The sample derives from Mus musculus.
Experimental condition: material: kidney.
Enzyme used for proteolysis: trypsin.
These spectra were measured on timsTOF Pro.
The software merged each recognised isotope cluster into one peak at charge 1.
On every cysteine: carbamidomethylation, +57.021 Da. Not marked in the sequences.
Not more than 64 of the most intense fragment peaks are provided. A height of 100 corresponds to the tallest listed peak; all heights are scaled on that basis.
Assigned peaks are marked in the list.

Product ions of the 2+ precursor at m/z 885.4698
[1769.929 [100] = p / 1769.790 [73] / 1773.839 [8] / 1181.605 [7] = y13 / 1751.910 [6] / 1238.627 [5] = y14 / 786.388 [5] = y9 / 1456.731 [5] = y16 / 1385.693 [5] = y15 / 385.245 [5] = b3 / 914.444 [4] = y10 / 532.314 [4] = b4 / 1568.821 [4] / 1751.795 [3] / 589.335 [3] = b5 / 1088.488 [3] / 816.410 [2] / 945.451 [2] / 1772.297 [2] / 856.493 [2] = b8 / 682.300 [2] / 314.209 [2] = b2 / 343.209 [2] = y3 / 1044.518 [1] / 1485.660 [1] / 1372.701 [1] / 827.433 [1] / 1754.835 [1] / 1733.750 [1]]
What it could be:
1. VK[hydroxyisobutyryl]AFGPGLQGGNAGSPAR (weak, 40%)
Observed mass: 1768.925 Da